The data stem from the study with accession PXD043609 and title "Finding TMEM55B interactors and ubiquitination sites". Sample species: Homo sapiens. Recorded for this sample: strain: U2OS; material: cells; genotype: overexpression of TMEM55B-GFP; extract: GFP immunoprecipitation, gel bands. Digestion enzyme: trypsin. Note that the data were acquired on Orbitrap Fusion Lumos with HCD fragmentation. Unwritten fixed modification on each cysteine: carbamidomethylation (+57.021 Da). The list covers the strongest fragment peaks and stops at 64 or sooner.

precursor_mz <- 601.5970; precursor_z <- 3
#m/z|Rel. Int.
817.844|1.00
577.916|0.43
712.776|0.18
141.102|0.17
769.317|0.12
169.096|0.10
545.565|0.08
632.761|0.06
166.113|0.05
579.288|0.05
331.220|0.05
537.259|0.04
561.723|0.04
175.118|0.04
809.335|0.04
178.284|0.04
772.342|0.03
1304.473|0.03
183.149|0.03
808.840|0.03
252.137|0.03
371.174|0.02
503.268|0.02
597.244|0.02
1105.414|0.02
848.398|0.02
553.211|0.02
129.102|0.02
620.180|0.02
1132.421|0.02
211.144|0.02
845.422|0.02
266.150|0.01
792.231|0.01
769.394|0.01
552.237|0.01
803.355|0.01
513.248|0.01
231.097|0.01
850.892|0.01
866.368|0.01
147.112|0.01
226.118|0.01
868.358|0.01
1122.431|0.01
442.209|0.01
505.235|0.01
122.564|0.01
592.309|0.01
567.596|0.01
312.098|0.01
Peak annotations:
175.118,y1
331.220,y2
166.113,y2++
503.268,y4
252.137,y4++
1122.431,y9
561.723,y9++
597.244,y10++
632.761,y11++
712.776,y12++
769.317,y13++
817.844,y14++
545.565,y14+++
866.368,y15++
577.916,y15+++
169.096,b2
266.150,b3
1105.414,y9-NH3
553.211,y9-NH3++
808.840,y14-H2O++
809.335,y14-NH3++
141.102,a2
183.149,internal PL-CO
211.144,internal PL
371.174,internal PLC
442.209,internal PLCA
513.248,internal PLCAA
620.180,internal PCSCD
ID: APPLCAAPCSCDGDRR
Match probability: 99%
Mods: only the fixed ones | Mass error: +1.9 ppm | Intensity explained: 86% | Backbone bonds with an ion: 10 of 15 | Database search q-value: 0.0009 | From protein: Leucine-rich repeat-containing G-protein coupled receptor 4 (LGR4, Q9BXB1) | Species: Homo sapiens | Observed mass: 1801.769 Da | Order taken from the database: P8-D12, G13-D14